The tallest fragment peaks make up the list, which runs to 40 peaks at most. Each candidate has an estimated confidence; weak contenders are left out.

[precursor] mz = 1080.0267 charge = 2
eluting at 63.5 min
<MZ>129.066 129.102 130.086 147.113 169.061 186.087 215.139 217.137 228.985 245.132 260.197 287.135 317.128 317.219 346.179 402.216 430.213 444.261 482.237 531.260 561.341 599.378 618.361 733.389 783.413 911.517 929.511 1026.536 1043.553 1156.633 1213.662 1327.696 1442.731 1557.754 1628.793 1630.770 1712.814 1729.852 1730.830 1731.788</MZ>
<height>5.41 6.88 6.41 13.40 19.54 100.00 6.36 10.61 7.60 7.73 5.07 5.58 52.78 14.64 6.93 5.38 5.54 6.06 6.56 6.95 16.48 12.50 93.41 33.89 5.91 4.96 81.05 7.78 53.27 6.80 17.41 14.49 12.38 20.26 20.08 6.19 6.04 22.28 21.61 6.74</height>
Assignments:
y1-H2O: 129.10
y1-NH3: 130.09
y1: 147.11
b2-NH3: 169.06
b2: 186.09
internal LT: 215.14
internal ML-CO: 217.14
internal ML: 245.13
y2: 260.20
b3: 317.13
y3: 317.22
internal MLT: 346.18
a4: 402.22
b4: 430.21
b5: 531.26
y5: 561.34
y6: 618.36
y7: 733.39
y9: 929.51
y10-NH3: 1026.54
y10: 1043.55
y11: 1156.63
y12: 1213.66
y13: 1327.70
y14: 1442.73
y15: 1557.75
y16: 1628.79
y17-NH3: 1712.81
y17: 1729.85
Possible sequences:
1. GQMLTADDNGINPVN[Deamidated]GPFGIK (prob. 99%)
PTMs: deamidation on N15
Chemical formula: C93H147N25O32S
Precursor error: +1.1 ppm
Intensity explained: 88%
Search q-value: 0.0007
Precursor neutral mass: 2158.039 Da
Stretches of unproven order: G1-Q2, P13-V14, P17-F18

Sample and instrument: Recorded for this sample: organism: Metallosphaera javensis; material: whole cells; treatment: none (host monoculture). For digestion, trypsin was used. Acquired on Orbitrap Exploris 480 with HCD.